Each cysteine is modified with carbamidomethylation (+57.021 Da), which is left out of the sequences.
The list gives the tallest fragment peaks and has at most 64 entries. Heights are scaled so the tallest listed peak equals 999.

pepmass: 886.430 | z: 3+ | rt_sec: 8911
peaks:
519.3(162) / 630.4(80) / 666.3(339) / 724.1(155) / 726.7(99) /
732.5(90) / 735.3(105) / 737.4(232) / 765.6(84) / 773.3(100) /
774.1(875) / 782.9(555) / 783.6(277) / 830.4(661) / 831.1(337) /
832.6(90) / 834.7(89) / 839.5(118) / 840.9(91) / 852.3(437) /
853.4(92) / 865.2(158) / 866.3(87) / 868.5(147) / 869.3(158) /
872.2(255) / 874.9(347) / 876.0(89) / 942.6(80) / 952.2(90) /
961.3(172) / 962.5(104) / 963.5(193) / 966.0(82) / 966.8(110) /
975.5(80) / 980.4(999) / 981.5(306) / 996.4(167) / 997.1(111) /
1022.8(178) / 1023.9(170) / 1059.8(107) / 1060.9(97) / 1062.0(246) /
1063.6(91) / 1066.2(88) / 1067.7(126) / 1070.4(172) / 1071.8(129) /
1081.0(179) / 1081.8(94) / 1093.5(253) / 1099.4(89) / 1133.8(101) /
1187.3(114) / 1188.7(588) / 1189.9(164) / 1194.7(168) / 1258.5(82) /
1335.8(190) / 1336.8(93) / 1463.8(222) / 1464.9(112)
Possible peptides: {"(carb)-VLEINPNHEVFQTLQDAFEQDK": "75%"}
Ions assigned:
y4 519.3
y5 666.3
b12++ 732.5
y12++ 735.3
y6 737.4
b13-H2O++ 774.1
b13++ 782.9
b14-H2O++ 830.4
b14++ 839.5
y7 852.3
y7 13C 853.4
b16++ 961.3
y8-NH3 963.5
y8 980.4
y8 13C 981.5
b18++ 1070.4
y9 1093.5
b10 1188.7
b10 13C 1189.9
y10 1194.7
y21++ 1258.5
b11 1335.8
b11 13C 1336.8
b12 1463.8
b12 13C 1464.9

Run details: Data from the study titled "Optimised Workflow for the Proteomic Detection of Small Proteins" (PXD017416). This one is from Bacillus subtilis subsp. subtilis str. 168. Recorded for this sample: strain: 168 trp+; material: cells; extract: Lys-C digest; method: LTQ Orbitrap Elite, CID. Fragmentation was done with CID. Fragment masses are of low resolution, good to about 0.5 m/z.